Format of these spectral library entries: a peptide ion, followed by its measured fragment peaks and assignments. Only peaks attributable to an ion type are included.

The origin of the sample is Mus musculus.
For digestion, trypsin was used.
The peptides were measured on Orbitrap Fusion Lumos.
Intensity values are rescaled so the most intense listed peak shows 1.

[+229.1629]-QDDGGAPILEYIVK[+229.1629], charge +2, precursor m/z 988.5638
136.076 0.155 <immonium Y>
183.150 0.155 <PI-28 internal>
211.145 0.099 <PI internal>
230.171 1.000 <intact tag>
243.135 0.099 <LE internal>
288.084 0.080 <DDG internal>
324.228 0.131 <PIL internal>
330.234 0.097 <a1>
358.229 0.163 <b1>
376.277 0.756 <y1>
453.272 0.135 <PILE internal>
473.256 0.300 <b2>
475.345 0.273 <y2>
588.284 0.344 <b3>
588.430 0.178 <y3>
645.303 0.106 <b4>
702.327 0.382 <b5>
745.369 0.308 <a6>
751.497 0.130 <y4>
773.365 0.400 <b6>
870.423 0.133 <b7>
955.509 0.125 <a8>
983.499 0.180 <b8>
1225.629 0.145 <b10>
Probability: 99%

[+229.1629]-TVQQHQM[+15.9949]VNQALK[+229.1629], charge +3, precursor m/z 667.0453
230.171 0.956 <intact tag>
266.125 0.199 <QH internal>
314.146 0.110 <NQA internal>
331.218 0.208 <b1>
376.276 0.903 <y1>
412.235 0.654 <b5^2>
412.276 0.109 <b2-18>
430.287 0.328 <b2>
476.265 0.794 <b6^2>
489.361 0.534 <y2>
530.351 0.115 <a3>
549.782 0.343 <b7^2>
558.345 0.884 <b3>
560.398 0.443 <y3>
658.408 0.273 <a4>
686.404 1.000 <b4>
688.456 0.314 <y4>
795.468 0.097 <a5>
802.499 0.474 <y5>
823.463 0.236 <b5>
901.566 0.152 <y6>
984.603 0.203 <y7-64>
Probability: 99%

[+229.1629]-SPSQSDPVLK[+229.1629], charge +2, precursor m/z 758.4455
230.170 1.000 <intact tag>
289.208 0.180 <a1>
317.203 0.294 <b1>
376.276 0.426 <y1>
489.361 0.246 <y2>
501.288 0.047 <b3>
515.211 0.064 <PSQSD internal>
543.310 0.065 <y8-17^2>
685.483 0.497 <y4>
831.406 0.287 <b6>
887.542 0.046 <y6>
999.537 0.048 <a8>
1027.530 0.041 <b8>
Probability: 99%